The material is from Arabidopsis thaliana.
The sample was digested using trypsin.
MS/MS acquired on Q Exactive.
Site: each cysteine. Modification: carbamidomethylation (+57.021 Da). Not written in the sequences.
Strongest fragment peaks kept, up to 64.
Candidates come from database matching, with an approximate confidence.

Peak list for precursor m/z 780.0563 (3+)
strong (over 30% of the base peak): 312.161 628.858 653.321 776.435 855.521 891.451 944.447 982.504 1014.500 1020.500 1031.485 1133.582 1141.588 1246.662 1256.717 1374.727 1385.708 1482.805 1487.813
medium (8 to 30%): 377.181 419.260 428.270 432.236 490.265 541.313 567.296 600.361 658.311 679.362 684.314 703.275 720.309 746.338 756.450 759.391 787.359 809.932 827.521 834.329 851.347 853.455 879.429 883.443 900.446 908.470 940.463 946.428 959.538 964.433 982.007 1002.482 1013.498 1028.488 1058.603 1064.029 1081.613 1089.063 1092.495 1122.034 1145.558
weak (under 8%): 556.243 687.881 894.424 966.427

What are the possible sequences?
1. PDVFNM[+15.9949]MLQILEDGRLTDSK: 99%

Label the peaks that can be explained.
y10 at 1133.582 | y9 at 1020.500 | y11 at 1246.662 | y12 at 1374.727 | y13 at 1487.813 | y7 at 776.435 | b3 at 312.161 | y8 at 891.451 | y16^2 at 940.463 | b7 at 851.347 | y9-18 at 1002.482 | b6 at 720.309 | y15^2 at 883.443 | y16-64^2 at 908.470 | b9 at 1092.495 | y12-17^2 at 679.362 | y10^2 at 567.296 | b8 at 964.433 | b8-18 at 946.428 | b9-64 at 1028.488 | b15-18^2 at 879.429 | b7-17 at 834.329 | y7-17 at 759.391 | b6-17 at 703.275 | y14^2 at 809.932 | b5-17 at 556.243